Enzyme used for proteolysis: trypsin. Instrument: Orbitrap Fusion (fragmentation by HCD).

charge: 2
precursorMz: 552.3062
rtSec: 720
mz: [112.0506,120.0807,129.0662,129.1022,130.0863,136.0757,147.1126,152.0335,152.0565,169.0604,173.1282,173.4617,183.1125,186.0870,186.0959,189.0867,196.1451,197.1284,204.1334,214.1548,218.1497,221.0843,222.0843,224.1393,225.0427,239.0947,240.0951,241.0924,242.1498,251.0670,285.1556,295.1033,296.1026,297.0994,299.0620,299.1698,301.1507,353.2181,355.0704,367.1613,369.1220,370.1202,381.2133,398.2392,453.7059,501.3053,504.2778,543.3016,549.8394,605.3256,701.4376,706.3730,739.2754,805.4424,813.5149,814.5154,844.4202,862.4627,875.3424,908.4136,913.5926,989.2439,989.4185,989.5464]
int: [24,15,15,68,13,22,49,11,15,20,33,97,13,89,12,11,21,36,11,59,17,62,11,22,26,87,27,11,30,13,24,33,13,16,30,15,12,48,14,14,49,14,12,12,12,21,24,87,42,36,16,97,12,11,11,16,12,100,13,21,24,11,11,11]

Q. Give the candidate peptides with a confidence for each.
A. QLGVTTSAQAK
Confidence in the match: very high, 99%
Close rivals: none

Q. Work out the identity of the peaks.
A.
147.1126  y(1) +K
218.1497  y(2) +A
504.2778  y(5) +SAQ
605.3256  y(6) +T
706.3730  y(7) +T
805.4424  y(8) +V
862.4627  y(9) +G
242.1498  b(2) +QL
299.1698  b(3) +G
398.2392  b(4) +V
129.1022  y(1)-H2O
130.0863  y(1)-NH3
224.1393  b(2)-H2O
381.2133  b(4)-NH3
214.1548  a(2)
543.3016  precursor-H2O²⁺

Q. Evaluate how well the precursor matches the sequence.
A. The calculated m/z comes out at 552.3064, for an error of -0.4 ppm.

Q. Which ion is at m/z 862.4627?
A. For m/z 862.4627, the assignment is y(9): the last 9 residues (GVTTSAQAK), charge 1+.